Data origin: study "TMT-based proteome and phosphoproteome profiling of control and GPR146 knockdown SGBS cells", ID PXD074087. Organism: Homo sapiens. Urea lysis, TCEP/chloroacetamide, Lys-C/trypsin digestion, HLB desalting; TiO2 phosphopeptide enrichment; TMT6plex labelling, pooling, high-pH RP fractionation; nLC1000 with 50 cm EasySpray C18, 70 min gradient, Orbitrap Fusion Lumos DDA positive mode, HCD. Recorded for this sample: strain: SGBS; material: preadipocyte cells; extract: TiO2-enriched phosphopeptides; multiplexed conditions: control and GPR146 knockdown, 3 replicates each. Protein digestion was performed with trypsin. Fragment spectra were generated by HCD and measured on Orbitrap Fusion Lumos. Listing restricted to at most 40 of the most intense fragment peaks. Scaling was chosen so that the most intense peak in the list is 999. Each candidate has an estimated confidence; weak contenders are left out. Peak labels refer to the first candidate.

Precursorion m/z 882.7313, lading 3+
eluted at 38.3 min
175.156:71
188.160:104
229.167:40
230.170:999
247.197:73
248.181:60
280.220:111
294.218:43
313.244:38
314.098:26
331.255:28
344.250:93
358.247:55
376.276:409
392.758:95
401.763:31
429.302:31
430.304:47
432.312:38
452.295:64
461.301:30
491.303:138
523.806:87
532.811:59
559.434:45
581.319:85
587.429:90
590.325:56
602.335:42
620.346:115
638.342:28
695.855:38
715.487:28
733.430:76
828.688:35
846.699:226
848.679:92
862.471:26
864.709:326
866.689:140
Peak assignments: y(1) at 376.276, y(2) at 491.303, y(3) at 620.346, y(4) at 733.430, y(5) at 862.471, b(1) at 587.429, b(1)(2+) at 294.218, b(2) at 715.487, b(2)(2+) at 358.247, y(3)-H2O at 602.335, b(3)-H3PO4(2+) at 392.758, b(5)-H3PO4(2+) at 523.806, b(6)-H3PO4(2+) at 581.319, b(7)-H3PO4(2+) at 638.342, b(8)-H3PO4(2+) at 695.855, a(1) at 559.434, whole tag at 230.170
Sequence: [+229.1629]-K[+229.1629]QS[+79.9663]FDDNDS[+79.9663]EELEDK[+229.1629]
Est. probability: 99%
Theoretical neutral mass: 2645.1755 Da; Error: -1.3 ppm; Bond coverage: 7 of 14; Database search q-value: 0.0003; Protein match: Eukaryotic translation initiation factor 5B (EIF5B, O60841); Neutral mass: 2645.172 Da; Stretches of unproven order: S3-E10